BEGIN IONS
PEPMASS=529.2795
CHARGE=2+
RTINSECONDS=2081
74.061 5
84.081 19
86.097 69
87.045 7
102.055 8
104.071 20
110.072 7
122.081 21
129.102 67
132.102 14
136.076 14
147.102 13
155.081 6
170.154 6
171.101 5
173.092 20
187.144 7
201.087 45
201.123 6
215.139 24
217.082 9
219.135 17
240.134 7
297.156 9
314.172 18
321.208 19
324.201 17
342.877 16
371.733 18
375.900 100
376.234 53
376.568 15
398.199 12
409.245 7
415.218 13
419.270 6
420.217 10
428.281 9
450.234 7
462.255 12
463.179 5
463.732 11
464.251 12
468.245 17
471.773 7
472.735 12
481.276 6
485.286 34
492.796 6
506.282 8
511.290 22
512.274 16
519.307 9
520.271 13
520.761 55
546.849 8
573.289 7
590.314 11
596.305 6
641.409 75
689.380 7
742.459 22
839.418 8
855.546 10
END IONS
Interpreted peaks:
y(1) +L	132.102
y(2) +S	219.135
y(4) +KD	462.255
y(5) +Q	590.314
y(6) +V	689.380
y(7)++ +K	409.245
b(4)	468.245
b(5) +Q	596.305
b(7) +KD	839.418
b(7)++	420.217
b(8)++ +S	463.732
y(2)-H2O	201.123
y(5)-NH3	573.289
b(4)-H2O	450.234
prec-H2O++	520.271
prec-NH3++	520.761
Imm-K-NH3	84.081
Imm-L/I	86.097
Imm-E	102.055
Suggested sequence: (pyro)-QEKVQKDSL [secure, 99%]
PTMs: cyclisation to pyroglutamate on the N-terminus; Precursor error: -0.7 ppm; Cleavages seen: 6 of 8; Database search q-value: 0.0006; Protein's organism: Homo sapiens; Order taken from the database: Q1-E2, K6-D7

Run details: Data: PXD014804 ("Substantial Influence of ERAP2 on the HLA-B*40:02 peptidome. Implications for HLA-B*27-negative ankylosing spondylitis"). The sample was sourced from Homo sapiens. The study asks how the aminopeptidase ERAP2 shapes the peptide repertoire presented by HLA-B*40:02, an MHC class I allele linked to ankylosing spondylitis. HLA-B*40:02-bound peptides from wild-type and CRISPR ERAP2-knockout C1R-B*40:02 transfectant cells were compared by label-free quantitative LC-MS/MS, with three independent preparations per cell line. Was there a digestion step? No, the peptides were measured without protease treatment. Spectra from Q Exactive, fragmentation method HCD.